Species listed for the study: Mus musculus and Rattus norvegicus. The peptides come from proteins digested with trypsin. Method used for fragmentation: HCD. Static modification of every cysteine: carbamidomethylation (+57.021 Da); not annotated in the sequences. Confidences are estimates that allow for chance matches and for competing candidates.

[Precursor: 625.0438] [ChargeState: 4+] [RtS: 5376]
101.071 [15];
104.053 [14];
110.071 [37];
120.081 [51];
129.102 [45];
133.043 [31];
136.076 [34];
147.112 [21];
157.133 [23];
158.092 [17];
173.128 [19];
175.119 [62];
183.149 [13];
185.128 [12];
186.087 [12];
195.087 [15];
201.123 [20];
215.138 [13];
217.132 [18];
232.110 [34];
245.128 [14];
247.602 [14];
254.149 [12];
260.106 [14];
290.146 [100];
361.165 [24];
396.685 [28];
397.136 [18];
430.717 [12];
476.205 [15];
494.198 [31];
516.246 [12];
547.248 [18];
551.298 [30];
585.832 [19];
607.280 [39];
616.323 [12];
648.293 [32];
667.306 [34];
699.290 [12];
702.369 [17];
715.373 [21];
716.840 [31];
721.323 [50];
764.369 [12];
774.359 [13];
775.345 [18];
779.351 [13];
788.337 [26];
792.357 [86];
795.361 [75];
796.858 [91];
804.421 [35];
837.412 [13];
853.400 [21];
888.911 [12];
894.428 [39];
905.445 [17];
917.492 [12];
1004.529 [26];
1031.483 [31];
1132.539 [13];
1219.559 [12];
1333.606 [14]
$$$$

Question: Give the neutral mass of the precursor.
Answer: (m/z − 1.00728) × 4 = 2496.146 Da.

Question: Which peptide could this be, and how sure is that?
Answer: GHDSPINAICVNSTHVFTAADDR, probability 0.98

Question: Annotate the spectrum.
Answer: 110.071 (H immonium), 120.081 (F immonium), 133.043 (C(cam) immonium), 157.133 (internal AI-28), 158.092 (y1-17), 175.119 (y1), 185.128 (internal AI), 186.087 (internal NA), 195.087 (b2), 232.110 (internal CV-28), 247.602 (b5^2), 260.106 (internal CV), 290.146 (y2), 361.165 (b7^2), 396.685 (b8^2), 476.205 (y4), 494.198 (b5), 516.246 (y9^2), 547.248 (y5), 607.280 (b6), 648.293 (y6), 667.306 (y12^2), 716.840 (y13^2), 721.323 (b7), 764.369 (a8), 774.359 (b8-18), 775.345 (b8-17), 788.337 (y14-17^2), 792.357 (b8), 795.361 (y7), 796.858 (y14^2), 853.400 (y15^2), 888.911 (y16^2), 894.428 (y8), 905.445 (b9), 1031.483 (y9), 1132.539 (y10), 1219.559 (y11), 1333.606 (y12)

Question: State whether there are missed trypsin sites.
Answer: None were missed.